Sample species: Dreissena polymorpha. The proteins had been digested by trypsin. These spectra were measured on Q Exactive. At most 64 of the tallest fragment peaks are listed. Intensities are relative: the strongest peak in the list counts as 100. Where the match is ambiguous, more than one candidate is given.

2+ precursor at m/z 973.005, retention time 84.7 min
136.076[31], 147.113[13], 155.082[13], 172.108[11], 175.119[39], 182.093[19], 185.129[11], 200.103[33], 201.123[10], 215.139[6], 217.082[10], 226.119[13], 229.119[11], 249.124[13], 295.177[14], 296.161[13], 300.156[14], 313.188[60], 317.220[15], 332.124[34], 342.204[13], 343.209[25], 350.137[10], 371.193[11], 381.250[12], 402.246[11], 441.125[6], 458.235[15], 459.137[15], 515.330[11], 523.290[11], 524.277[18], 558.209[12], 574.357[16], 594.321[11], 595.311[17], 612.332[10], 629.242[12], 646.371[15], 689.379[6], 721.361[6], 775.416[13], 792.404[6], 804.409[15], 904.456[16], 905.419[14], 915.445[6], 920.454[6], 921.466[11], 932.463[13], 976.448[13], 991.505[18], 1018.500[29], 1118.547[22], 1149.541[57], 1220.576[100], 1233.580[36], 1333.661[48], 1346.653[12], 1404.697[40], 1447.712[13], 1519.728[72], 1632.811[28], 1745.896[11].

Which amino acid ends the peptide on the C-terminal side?
R = arginine.

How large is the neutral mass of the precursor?
1943.995 Da; that is (m/z − 1.00728) times 2.

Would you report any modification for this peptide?
No modification to report.

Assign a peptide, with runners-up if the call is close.
QALIDALAMNEEMLLNR
How sure: high
Runners-up: none

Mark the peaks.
[(1220.576, "y10"), (1519.728, "y13"), (313.188, "b3"), (1149.541, "y9"), (1333.661, "y11"), (1404.697, "y12"), (175.119, "y1"), (200.103, "b2"), (1018.500, "y8"), (1632.811, "y14"), (182.093, "b2-H2O"), (524.277, "b5-NH3"), (595.311, "b6-NH3"), (904.456, "y7"), (646.371, "y5"), (295.177, "b3-H2O"), (300.156, "IDA internal"), (775.416, "y6"), (342.204, "LID internal"), (296.161, "b3-NH3"), (594.321, "b6-H2O"), (371.193, "DALA internal"), (523.290, "b5-H2O"), (172.108, "a2"), (229.119, "ID internal"), (402.246, "y3"), (1745.896, "y15"), (185.129, "AL internal"), (515.330, "y4"), (201.123, "ID-CO internal"), (612.332, "b6")]
Likely also present: DSFFTIDWQDDGTVGIK [z=2] - y1 147.113, y3 317.220, b3 350.137, y6 574.357, y7 689.379, y8 804.409, y9 932.463, y10 1118.547, y11 1233.580, y12 1346.653, y13 1447.712